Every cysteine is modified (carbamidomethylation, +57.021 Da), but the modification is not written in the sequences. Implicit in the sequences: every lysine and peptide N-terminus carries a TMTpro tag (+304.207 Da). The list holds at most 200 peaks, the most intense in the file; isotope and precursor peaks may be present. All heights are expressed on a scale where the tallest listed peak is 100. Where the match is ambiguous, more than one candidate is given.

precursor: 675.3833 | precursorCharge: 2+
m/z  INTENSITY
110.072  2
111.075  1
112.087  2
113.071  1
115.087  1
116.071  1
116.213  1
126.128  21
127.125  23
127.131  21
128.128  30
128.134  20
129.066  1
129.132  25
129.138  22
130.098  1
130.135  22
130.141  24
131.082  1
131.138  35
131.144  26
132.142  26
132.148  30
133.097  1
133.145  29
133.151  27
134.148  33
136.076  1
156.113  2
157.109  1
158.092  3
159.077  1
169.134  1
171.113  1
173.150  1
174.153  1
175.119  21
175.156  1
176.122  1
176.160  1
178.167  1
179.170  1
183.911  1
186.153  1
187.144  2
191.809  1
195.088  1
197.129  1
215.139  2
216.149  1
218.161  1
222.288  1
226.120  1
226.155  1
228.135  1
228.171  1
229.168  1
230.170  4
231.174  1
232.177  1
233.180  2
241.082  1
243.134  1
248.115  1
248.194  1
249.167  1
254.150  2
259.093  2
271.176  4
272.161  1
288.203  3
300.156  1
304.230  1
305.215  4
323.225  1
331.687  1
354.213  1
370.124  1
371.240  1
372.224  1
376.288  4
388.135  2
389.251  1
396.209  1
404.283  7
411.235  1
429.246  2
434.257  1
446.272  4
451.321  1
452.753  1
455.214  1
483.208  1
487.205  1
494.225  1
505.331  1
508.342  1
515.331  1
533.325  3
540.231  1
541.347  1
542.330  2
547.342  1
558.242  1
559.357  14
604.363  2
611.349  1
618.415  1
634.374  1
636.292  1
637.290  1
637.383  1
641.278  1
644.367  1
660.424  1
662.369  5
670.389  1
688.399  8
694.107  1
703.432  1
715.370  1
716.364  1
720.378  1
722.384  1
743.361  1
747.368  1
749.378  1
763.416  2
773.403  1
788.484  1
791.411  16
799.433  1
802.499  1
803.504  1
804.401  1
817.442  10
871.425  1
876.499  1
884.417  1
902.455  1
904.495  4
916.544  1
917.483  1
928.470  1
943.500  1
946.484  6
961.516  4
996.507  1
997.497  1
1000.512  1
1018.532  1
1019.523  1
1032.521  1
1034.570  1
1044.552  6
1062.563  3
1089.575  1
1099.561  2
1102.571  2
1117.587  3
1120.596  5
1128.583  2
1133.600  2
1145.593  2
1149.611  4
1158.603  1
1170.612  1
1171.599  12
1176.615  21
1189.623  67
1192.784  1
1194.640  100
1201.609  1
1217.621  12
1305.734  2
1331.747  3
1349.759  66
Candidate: VEEEIGTLR
Confidence: firm
Other candidates: none
Modified residues: only the fixed ones | Chemical formula: C52[13C]7H101N13[15N]2O20 | Precursor error: -0.2 ppm | Matched intensity: 68% | Cleavages seen: 8 of 8 | From protein: Tumor protein D54 isoform X5 (TPD52L2, A0A9F2WEZ6) | Location: 62-70 | Measured neutral mass: 1348.752 Da | Residues the ladder does not order: none
Fragment annotation: [(1349.759, "parent"), (131.138, "reporter"), (134.148, "reporter"), (132.148, "reporter"), (128.128, "reporter"), (133.145, "reporter"), (133.151, "reporter"), (132.142, "reporter"), (131.144, "reporter"), (129.132, "reporter"), (130.141, "reporter"), (127.125, "reporter"), (130.135, "reporter"), (129.138, "reporter"), (126.128, "reporter"), (175.119, "y1"), (127.131, "reporter"), (128.134, "reporter"), (791.411, "b4"), (559.357, "y5"), (817.442, "y7"), (688.399, "y6"), (404.283, "b1"), (946.484, "y8"), (1044.552, "b7-18"), (662.369, "b3"), (961.516, "b6"), (904.495, "b5"), (305.215, "tag ion"), (271.176, "y2-17"), (446.272, "y4"), (376.288, "a1"), (533.325, "b2"), (158.092, "y1-17"), (288.203, "y2"), (1062.563, "b7"), (429.246, "y4-17"), (388.135, "internal-EEE"), (112.087, "immonium R-17"), (763.416, "a4"), (542.330, "y5-17"), (254.150, "internal-IGT-18"), (928.470, "y8-18"), (272.161, "internal-IGT"), (389.251, "y3"), (370.124, "internal-EEE-18"), (372.224, "y3-17"), (157.109, "y1-18"), (773.403, "b4-18"), (876.499, "a5"), (371.240, "y3-18"), (1034.570, "a7"), (670.389, "y6-18"), (176.122, "y1 iso1"), (634.374, "a3"), (505.331, "a2"), (799.433, "y7-18"), (943.500, "b6-18"), (541.347, "y5-18"), (300.156, "internal-EIG")]

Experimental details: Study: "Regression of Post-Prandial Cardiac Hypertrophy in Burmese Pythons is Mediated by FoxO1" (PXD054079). Species sampled: Python bivittatus. Recorded for this sample: material: heart ventricle tissue; mixed: pooled feeding timepoints (TMT multiplex). Proteins were digested with trypsin. The instrument in this experiment was Q Exactive HF-X. Fragment peaks have been charge-reduced to 1+ wherever their charge could be determined.